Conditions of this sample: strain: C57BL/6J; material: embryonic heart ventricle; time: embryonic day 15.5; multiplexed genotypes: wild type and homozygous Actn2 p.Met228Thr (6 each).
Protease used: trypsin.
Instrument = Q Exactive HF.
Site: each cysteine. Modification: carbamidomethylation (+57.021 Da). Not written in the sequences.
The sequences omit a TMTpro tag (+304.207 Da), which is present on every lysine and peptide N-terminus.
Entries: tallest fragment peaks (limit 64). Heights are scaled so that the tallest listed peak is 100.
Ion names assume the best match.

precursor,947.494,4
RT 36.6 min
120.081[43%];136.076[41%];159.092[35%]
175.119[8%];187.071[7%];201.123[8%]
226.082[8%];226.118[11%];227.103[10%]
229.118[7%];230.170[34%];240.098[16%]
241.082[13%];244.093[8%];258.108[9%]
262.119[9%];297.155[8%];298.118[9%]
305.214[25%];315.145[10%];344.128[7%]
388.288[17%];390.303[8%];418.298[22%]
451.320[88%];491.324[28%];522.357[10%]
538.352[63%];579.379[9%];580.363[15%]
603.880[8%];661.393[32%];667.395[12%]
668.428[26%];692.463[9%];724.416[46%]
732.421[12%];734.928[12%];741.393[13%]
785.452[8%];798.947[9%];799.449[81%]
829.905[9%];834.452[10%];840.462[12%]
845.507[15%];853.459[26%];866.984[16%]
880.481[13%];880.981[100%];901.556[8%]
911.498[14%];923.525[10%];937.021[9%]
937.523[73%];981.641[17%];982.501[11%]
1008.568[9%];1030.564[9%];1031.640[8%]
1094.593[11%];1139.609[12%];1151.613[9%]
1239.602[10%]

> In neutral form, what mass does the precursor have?
In daltons, 3785.947, from (m/z − 1.00728) × 4.

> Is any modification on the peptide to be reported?
No, none.

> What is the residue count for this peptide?
Residue count: 23.

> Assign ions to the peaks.
b9^2: 880.981
y1: 451.320
b8^2: 799.449
b10^2: 937.523
y2: 538.352
y4: 724.416
Imm-F: 120.081
Imm-Y: 136.076
Imm-W: 159.092
b6^2: 661.393
b3^2: 491.324
y5: 853.459
cleaved tag: 305.214
b1: 418.298
b3: 981.641
int. EQ-18: 240.098
b7^2: 734.928
y3: 667.395
int. PQ: 226.118
y6: 982.501
b12^2: 1094.593
int. WQ: 315.145
y8: 1239.602
int. NF: 262.119
b13^2: 1151.613
b11^2: 1030.564
int. EQ: 258.108
b5^2: 603.880
int. QD: 244.093
int. VE-28: 201.123
a1: 390.303
int. VE: 229.118
int. EG: 187.071

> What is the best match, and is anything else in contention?
* IMKPQDFEYIWQNFVEQEEGESK, 99%

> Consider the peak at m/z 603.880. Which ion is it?
The peak at m/z 603.880 belongs to b5^2, i.e. the first 5 residues (IMKPQ), charge 2+.

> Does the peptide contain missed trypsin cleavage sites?
None present.

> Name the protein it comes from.
C->U-editing enzyme APOBEC-2 (Apobec2, Q9WV35), residues 178 to 200.

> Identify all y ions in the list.
y1, y2, y3, y4, y5, y6 and y8.